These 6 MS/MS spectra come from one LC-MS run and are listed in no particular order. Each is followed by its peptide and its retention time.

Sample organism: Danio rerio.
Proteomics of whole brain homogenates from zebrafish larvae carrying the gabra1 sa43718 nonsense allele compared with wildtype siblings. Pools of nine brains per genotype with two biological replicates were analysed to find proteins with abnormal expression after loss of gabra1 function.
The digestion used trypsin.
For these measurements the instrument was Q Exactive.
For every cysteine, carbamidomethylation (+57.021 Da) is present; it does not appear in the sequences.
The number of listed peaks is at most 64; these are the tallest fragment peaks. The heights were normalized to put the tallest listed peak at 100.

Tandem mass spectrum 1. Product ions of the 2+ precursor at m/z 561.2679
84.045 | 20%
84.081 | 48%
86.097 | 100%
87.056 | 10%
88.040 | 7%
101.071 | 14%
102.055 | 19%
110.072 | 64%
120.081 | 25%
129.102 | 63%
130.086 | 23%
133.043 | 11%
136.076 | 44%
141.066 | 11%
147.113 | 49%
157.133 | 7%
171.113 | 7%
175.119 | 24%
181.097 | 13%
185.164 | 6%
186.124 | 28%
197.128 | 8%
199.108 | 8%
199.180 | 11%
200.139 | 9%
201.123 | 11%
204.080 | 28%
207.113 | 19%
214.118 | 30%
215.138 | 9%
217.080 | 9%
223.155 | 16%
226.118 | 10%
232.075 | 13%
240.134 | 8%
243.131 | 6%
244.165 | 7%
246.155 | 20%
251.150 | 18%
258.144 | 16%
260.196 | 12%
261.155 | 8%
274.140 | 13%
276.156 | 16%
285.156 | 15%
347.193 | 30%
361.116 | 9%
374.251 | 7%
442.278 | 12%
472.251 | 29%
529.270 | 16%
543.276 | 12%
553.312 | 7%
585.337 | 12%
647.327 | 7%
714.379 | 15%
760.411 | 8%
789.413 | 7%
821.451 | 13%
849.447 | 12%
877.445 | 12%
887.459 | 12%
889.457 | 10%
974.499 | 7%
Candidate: M[+15.9949]PYEIPEAR
Conf.: 0.99
Lower-ranked matches: n/a
Marked peaks: 84.045 = immonium E-H2O, 86.097 = immonium L/I, 102.055 = immonium E, 136.076 = immonium Y, 175.119 = y1, 181.097 = b2-CH4SO, 246.155 = y2, 472.251 = y4, 529.270 = parent-CH4SO^2, 585.337 = y5, 714.379 = y6, 877.445 = y7, 974.499 = y8
Further peaks fit a co-eluting peptide: CAELEEELK (2+), giving 147.113 = y1, 232.075 = b2, 260.196 = y2, 361.116 = b3, 647.327 = y5, 760.411 = y6, 889.457 = y7
RT (min): 119.5

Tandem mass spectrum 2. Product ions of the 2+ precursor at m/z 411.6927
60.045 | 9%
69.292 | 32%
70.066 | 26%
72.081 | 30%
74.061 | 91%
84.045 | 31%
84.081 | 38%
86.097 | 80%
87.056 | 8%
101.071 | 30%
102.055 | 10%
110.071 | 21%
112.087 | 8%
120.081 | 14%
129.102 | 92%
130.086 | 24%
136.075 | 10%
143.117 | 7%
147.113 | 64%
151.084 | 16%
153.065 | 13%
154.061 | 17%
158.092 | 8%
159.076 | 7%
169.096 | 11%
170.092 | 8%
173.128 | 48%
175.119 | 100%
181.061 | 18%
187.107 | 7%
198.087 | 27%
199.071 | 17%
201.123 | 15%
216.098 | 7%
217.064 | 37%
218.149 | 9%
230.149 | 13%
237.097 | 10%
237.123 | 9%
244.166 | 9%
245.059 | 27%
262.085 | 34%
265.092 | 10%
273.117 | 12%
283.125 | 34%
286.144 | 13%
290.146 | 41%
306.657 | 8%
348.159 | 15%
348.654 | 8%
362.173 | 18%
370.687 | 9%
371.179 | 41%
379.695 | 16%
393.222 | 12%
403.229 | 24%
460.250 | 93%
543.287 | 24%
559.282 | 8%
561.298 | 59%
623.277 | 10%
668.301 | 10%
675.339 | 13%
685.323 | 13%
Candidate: M[+15.9949]NTGLDR
Conf.: 0.99
Lower-ranked matches: n/a
Marked peaks: 74.061 = immonium T, 86.097 = immonium L/I, 87.056 = immonium N, 112.087 = immonium R-NH3, 158.092 = y1-NH3, 175.119 = y1, 198.087 = b2-CH4SO, 245.059 = b2-NH3, 262.085 = b2, 273.117 = y2-NH3, 290.146 = y2, 379.695 = parent-CH4SO^2, 403.229 = y3, 460.250 = y4, 543.287 = y5-H2O, 561.298 = y5, 675.339 = y6
RT (min): 57.6

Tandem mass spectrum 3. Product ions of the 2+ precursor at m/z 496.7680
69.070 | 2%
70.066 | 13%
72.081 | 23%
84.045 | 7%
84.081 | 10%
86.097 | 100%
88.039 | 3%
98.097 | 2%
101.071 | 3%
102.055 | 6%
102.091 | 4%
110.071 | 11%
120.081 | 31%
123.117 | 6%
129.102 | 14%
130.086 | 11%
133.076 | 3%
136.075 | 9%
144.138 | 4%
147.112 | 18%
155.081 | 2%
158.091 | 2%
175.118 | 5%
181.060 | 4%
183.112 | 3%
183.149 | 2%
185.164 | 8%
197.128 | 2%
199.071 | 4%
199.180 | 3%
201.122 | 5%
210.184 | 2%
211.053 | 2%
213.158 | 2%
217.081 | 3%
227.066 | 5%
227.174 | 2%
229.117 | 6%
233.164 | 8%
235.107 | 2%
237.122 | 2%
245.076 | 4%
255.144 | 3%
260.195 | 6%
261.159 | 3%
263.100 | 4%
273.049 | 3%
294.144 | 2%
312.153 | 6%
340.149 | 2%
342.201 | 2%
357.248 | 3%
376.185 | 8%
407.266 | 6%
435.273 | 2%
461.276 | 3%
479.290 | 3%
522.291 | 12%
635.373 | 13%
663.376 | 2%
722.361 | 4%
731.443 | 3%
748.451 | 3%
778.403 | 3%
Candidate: EDILDFIK
Conf.: 0.99
Lower-ranked matches: n/a
Marked peaks: 84.045 = immonium E-H2O, 84.081 = immonium K-NH3, 86.097 = immonium L/I, 88.039 = immonium D, 102.055 = a1, 120.081 = immonium F, 129.102 = y1-H2O, 130.086 = y1-NH3, 147.112 = y1, 199.180 = internal IL-CO, 201.122 = internal DI-CO, 217.081 = a2, 227.066 = b2-H2O, 227.174 = internal IL, 229.117 = internal DI, 233.164 = internal FI-CO, 235.107 = internal DF-CO, 245.076 = b2, 260.195 = y2, 261.159 = internal FI, 263.100 = internal DF, 340.149 = b3-H2O, 342.201 = internal DIL, 376.185 = internal LDF, 407.266 = y3, 522.291 = y4, 635.373 = y5, 748.451 = y6
RT (min): 172.7

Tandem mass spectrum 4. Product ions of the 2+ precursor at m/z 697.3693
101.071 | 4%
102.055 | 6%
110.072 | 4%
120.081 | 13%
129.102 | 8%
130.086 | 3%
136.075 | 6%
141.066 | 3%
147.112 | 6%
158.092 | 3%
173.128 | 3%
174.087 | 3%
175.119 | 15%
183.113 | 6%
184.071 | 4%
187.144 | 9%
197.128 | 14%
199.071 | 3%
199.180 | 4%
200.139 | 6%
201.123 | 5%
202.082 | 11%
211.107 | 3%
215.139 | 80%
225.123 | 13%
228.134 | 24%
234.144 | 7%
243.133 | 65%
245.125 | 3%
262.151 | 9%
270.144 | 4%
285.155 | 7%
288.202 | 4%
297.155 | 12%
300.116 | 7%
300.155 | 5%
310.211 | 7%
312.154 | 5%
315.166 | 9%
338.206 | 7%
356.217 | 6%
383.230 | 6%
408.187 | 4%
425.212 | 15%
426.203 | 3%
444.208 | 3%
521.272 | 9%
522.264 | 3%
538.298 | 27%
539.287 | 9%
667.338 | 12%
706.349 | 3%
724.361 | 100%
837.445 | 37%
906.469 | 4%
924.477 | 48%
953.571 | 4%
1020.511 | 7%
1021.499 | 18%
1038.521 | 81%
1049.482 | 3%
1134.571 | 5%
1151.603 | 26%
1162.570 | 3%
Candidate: ELINSLGEIYSR
Conf.: 0.99
Lower-ranked matches: n/a
Marked peaks: 102.055 = a1, 136.075 = immonium Y, 158.092 = y1-NH3, 173.128 = internal SL-CO, 174.087 = internal NS-CO, 175.119 = y1, 183.113 = internal SL-H2O, 184.071 = internal NS-H2O, 200.139 = internal IN-CO, 201.123 = internal SL, 202.082 = internal NS, 215.139 = a2, 225.123 = b2-H2O, 228.134 = internal IN, 243.133 = b2, 245.125 = y2-NH3, 262.151 = y2, 297.155 = internal INS-H2O, 300.155 = internal LGE, 315.166 = internal INS, 338.206 = b3-H2O, 356.217 = b3, 408.187 = y3-NH3, 425.212 = y3, 521.272 = y4-NH3, 538.298 = y4, 667.338 = y5, 706.349 = y6-H2O, 724.361 = y6, 837.445 = y7, 906.469 = y8-H2O, 924.477 = y8, 1020.511 = y9-H2O, 1021.499 = y9-NH3, 1038.521 = y9, 1134.571 = y10-NH3, 1151.603 = y10
RT (min): 162.0

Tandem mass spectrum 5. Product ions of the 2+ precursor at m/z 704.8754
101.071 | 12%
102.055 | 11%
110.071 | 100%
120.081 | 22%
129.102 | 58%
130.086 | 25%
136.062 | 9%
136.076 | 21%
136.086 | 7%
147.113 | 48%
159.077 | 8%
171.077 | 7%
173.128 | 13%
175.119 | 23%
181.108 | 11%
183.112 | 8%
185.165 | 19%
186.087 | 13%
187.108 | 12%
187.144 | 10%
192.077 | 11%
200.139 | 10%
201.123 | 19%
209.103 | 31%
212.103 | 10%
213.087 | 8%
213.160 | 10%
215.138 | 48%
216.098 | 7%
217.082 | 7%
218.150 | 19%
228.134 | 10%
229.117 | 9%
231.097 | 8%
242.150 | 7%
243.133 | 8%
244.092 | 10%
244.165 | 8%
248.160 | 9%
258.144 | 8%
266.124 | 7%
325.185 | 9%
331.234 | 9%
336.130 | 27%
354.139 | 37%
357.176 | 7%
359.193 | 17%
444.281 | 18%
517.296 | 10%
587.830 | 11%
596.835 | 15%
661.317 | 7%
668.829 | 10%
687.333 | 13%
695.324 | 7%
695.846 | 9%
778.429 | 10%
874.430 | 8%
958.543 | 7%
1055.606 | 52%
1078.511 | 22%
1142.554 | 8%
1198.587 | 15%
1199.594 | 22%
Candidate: SEHPNLTIGEIAK
Conf.: 0.99
Lower-ranked matches: n/a
Marked peaks: 102.055 = immonium E, 110.071 = immonium H, 129.102 = y1-H2O, 130.086 = y1-NH3, 147.113 = y1, 200.139 = y2-H2O, 201.123 = y2-NH3, 217.082 = b2, 218.150 = y2, 325.185 = internal PNL, 331.234 = y3, 336.130 = b3-H2O, 354.139 = b3, 517.296 = y5, 587.830 = y11-H2O^2, 596.835 = y11^2, 874.430 = b8-H2O, 958.543 = y9, 1055.606 = y10, 1078.511 = b10
RT (min): 127.2

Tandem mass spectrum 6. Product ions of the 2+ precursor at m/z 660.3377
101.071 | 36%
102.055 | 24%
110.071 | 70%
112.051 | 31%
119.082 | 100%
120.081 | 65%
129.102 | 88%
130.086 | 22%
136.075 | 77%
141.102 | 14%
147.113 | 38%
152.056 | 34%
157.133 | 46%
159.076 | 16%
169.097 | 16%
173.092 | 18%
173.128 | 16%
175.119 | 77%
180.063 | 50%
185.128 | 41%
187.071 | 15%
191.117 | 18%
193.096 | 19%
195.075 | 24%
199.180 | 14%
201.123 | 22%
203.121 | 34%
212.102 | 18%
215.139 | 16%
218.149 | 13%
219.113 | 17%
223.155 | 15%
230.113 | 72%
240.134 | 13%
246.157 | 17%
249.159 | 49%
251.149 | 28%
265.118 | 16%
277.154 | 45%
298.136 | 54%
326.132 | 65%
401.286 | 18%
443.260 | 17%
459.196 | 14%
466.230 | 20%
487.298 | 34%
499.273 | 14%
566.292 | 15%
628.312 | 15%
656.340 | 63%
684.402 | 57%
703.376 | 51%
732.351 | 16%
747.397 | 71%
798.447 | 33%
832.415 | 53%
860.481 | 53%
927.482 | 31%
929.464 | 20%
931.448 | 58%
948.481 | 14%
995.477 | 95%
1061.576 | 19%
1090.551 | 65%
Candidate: TQYENPVLEAR
Conf.: 0.90
Lower-ranked matches: n/a
Marked peaks: 101.071 = immonium Q, 102.055 = immonium E, 136.075 = immonium Y, 175.119 = y1, 212.102 = b2-H2O, 230.113 = b2, 246.157 = y2, 684.402 = y6, 798.447 = y7, 927.482 = y8, 1090.551 = y9
RT (min): 126.7